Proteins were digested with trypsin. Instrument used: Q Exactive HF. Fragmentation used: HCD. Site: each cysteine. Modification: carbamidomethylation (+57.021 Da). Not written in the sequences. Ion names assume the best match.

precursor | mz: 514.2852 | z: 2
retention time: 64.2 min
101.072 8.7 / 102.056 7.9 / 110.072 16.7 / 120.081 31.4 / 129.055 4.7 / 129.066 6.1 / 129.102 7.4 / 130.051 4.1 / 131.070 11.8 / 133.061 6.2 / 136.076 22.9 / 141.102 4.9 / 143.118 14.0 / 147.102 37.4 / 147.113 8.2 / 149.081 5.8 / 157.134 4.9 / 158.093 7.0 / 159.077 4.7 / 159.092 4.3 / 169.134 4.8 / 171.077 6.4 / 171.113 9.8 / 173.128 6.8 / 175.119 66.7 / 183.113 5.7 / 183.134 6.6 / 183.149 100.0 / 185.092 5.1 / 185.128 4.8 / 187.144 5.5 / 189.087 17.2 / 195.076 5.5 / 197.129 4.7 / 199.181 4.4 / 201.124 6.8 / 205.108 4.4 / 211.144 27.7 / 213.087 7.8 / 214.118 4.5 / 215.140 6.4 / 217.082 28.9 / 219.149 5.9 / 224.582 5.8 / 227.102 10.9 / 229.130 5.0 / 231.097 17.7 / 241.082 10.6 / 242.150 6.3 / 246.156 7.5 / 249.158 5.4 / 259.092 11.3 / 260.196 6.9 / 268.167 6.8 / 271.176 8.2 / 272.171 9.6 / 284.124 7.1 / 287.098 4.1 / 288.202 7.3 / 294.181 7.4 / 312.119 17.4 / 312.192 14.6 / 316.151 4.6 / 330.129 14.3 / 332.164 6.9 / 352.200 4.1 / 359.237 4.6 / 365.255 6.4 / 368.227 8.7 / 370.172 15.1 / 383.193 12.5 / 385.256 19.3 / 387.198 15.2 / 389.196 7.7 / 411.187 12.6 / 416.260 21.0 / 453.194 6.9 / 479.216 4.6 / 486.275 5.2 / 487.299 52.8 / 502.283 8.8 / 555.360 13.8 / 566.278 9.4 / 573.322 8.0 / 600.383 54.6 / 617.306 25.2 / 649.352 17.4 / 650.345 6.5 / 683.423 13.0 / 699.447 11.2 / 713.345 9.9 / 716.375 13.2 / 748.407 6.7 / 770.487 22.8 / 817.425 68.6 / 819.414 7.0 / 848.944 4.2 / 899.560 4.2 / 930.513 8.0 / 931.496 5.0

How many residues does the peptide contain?
A total of 9 residues.

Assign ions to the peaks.
- 158.093: y1-NH3
- 175.119: y1
- 183.149: a2
- 211.144: b2
- 294.181: b3-H2O
- 312.192: b3
- 332.164: internal TVM
- 370.172: y3-NH3
- 387.198: y3
- 617.306: y5
- 716.375: y6
- 817.425: y7
- 930.513: y8

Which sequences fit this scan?
PITVMVPDR - 99%

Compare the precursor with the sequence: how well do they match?
Since the calculated m/z is 514.2839, the error works out to +2.6 ppm.

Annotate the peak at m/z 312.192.
Ion: b3. m/z: 312.192. Corresponds to the first 3 residues (PIT), charge 1+.

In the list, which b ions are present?
b2 and b3.

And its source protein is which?
Dynein alpha chain, flagellar outer arm (ODA11, Q39610), residues 1860 to 1868; the same sequence is also encoded elsewhere (other genes: 1).